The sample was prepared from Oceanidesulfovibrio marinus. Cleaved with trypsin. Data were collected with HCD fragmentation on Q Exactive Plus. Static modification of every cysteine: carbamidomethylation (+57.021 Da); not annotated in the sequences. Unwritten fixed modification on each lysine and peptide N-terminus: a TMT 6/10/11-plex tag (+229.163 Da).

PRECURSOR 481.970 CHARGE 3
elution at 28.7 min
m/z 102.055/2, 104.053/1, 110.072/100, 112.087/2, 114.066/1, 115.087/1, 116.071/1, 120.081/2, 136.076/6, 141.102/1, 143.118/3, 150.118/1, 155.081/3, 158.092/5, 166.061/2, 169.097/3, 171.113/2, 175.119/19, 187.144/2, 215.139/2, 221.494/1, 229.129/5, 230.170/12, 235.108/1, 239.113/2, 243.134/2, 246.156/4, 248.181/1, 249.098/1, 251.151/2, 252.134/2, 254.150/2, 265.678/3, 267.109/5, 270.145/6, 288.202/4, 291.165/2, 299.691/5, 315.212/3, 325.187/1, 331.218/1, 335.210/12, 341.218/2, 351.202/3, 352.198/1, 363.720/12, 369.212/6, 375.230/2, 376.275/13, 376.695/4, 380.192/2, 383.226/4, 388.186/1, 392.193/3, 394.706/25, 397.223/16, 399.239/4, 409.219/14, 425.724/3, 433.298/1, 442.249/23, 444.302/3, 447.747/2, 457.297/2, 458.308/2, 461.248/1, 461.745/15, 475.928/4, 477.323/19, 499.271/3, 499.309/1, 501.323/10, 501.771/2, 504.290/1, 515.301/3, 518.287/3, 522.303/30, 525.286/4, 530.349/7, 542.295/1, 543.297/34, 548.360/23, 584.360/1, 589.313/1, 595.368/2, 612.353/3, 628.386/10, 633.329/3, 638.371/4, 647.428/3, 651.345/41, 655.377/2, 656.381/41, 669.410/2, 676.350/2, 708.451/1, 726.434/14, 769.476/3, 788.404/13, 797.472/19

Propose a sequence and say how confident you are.
TIGPAGAVATK (0.99)

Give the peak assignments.
m/z 230.170: cleaved tag
m/z 265.678: y(3)-H2O 2+
m/z 315.212: y(4)-H2O 2+
m/z 331.218: b(1)
m/z 376.275: y(1)
m/z 444.302: b(2)
m/z 477.323: y(2)
m/z 501.323: b(3)
m/z 530.349: y(3)-H2O
m/z 548.360: y(3)
m/z 647.428: y(4)
m/z 669.410: b(5)
m/z 726.434: b(6)
m/z 769.476: a(7)
m/z 797.472: b(7)

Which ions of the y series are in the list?
y1, y2, y3 and y4.

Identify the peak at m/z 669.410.
Assignment for m/z 669.410: b(5), i.e. the first 5 residues (TIGPA), charge 1+.